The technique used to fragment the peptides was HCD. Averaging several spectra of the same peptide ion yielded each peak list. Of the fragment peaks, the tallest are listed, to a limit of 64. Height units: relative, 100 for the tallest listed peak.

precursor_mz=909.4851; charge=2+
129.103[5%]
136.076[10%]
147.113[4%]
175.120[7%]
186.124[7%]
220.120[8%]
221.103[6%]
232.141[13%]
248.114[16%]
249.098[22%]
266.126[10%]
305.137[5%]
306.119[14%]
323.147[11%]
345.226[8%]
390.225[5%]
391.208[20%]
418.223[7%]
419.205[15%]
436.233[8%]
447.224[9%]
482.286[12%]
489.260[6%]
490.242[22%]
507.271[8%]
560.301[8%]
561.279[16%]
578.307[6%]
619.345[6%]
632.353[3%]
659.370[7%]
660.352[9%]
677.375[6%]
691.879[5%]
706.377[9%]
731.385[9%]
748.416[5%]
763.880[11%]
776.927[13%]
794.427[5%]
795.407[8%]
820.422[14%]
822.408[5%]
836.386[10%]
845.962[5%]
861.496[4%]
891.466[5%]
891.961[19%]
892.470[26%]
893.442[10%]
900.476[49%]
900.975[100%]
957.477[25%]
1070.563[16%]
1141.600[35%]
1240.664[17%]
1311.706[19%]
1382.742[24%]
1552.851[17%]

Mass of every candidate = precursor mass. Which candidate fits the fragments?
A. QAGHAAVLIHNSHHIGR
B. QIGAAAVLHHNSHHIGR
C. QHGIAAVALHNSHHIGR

It is C, QHGIAAVALHNSHHIGR.

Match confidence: firm, 99%
Peaks accounted for: [(175.120, "y1"), (232.141, "y2"), (248.114, "b2-18"), (249.098, "b2-17"), (266.126, "b2"), (305.137, "b3-18"), (306.119, "b3-17"), (323.147, "b3"), (345.226, "y3"), (418.223, "b4-18"), (419.205, "b4-17"), (436.233, "b4"), (482.286, "y4"), (489.260, "b5-18"), (490.242, "b5-17"), (507.271, "b5"), (560.301, "b6-18"), (561.279, "b6-17"), (578.307, "b6"), (619.345, "y5"), (659.370, "b7-18"), (660.352, "b7-17"), (677.375, "b7"), (691.879, "y13^2+"), (706.377, "y6"), (731.385, "b8-17"), (748.416, "b8"), (776.927, "y15^2+"), (820.422, "y7"), (861.496, "b9"), (900.476, "precursor-18^2+"), (900.975, "precursor-17^2+"), (957.477, "y8"), (1070.563, "y9"), (1141.600, "y10"), (1240.664, "y11"), (1311.706, "y12"), (1382.742, "y13"), (1552.851, "y15")]